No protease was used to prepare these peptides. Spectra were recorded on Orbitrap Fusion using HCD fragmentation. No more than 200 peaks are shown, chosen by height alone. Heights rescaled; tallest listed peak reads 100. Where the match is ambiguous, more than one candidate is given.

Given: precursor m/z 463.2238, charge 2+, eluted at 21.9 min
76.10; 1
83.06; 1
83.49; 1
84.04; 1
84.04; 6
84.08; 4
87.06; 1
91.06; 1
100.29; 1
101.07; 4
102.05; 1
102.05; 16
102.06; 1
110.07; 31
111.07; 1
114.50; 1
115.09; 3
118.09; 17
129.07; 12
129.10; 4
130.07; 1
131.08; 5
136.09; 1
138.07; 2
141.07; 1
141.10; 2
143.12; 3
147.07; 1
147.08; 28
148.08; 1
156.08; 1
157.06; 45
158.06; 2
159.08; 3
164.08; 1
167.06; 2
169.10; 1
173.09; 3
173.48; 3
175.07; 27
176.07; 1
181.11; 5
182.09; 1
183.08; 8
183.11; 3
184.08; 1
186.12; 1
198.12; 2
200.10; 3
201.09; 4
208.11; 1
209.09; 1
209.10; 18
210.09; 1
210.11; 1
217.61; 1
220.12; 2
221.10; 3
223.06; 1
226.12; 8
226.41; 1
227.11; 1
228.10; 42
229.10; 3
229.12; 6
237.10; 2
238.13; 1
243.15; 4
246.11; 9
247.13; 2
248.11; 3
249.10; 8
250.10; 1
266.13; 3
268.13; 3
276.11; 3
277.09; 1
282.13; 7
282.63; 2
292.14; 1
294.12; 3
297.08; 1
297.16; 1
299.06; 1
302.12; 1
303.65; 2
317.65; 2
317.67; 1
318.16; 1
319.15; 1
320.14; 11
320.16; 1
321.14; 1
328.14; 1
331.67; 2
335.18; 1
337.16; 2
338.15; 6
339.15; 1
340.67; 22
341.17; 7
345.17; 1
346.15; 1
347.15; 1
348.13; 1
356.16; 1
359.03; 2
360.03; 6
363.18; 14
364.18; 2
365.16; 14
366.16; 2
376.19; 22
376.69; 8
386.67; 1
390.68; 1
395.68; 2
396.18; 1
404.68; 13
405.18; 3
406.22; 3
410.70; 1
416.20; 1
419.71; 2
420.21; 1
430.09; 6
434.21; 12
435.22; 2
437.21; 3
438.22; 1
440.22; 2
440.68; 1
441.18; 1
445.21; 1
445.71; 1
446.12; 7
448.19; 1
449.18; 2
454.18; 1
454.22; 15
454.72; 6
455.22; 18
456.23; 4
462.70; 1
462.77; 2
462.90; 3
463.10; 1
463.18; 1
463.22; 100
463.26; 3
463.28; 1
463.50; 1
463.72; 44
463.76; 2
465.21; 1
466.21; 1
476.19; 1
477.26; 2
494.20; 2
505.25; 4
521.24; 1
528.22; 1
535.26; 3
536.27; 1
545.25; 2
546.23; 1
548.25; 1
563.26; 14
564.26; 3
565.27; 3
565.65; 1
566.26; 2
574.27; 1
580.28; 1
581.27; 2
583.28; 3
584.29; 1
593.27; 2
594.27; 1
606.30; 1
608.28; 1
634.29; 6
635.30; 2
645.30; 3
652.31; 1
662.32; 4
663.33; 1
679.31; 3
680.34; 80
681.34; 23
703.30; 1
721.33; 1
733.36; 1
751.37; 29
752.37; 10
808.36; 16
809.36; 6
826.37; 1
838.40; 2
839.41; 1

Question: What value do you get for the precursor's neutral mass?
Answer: Result 924.433 Da; calc: (m/z − 1.00728) × 2.

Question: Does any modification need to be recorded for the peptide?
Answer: No modification to report.

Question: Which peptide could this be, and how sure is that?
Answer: SSAPQHAEV - very high, 99%

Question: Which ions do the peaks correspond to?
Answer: 463.22 parent^2; 680.34 y6; 157.06 b2-H2O; 228.10 b3-H2O; 110.07 imm H; 751.37 y7; 147.08 a2; 175.07 b2; 681.34 y6 13C; 376.19 y7^2; 340.67 y6^2; 209.10 internal HA; 455.22 y4; 118.09 y1; 102.05 imm E; 808.36 b8; 454.22 parent-H2O^2; 363.18 internal PQH; 563.26 internal PQHAE; 404.68 b8^2; 434.21 internal APQH; 320.14 internal HAE-H2O; 752.37 y7 13C; 246.11 b3; 376.69 y7^2 13C; 226.12 internal PQ; 183.08 internal AE-H2O; 341.17 y6^2 13C; 229.12 y2-H2O; 454.72 parent-H2O^2 13C; 338.15 internal HAE; 84.04 imm E-H2O; 809.36 b8 13C; 131.08 internal SA-CO; 181.11 internal HA-CO; 662.32 y6-H2O; 201.09 internal AE; 456.23 y4 13C; 101.07 imm Q; 437.21 y4-H2O; 229.10 b3-H2O 13C; 583.28 y5; 565.27 y5-H2O; 405.18 b8^2 13C; 679.31 b7; 266.13 internal QH; 159.08 internal SA; 173.09 internal AE-CO; 564.26 internal PQHAE 13C; 395.68 b8-H2O^2; 419.71 y8^2; 141.10 internal AP-CO; 838.40 y8; 566.26 y5-NH3; 331.67 y6-H2O^2; 364.18 internal PQH 13C; 337.16 internal QHA; 198.12 internal PQ-CO; 158.06 b2-H2O 13C; 247.13 y2; 435.22 internal APQH 13C; 663.33 y6-H2O 13C; 396.18 b8-H2O^2 13C; 608.28 b6; 466.21 internal QHAE; 733.36 y7-H2O; 169.10 internal AP; 210.11 internal HA 13C; 321.14 internal HAE-H2O 13C; 148.08 a2 13C; 141.07 internal SA-H2O; 176.07 b2 13C; 184.08 internal AE-H2O 13C; 238.13 internal QH-CO; 318.16 y3; 839.41 y8 13C; 580.28 a6; 584.29 y5 13C; 297.16 internal APQ; 438.22 y4-H2O 13C; 410.70 y8-H2O^2; 420.21 y8^2 13C; 111.07 imm H 13C; 339.15 internal HAE 13C

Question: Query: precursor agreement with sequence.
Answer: Compared with the calculated m/z (463.2223), the error amounts to +3.2 ppm.

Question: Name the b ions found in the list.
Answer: b2, b3, b6, b7 and b8.

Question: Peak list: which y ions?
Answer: y1, y2, y3, y4, y5, y6, y7 and y8.

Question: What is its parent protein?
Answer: Spartin (SPART, Q8N0X7), residues 133 to 141.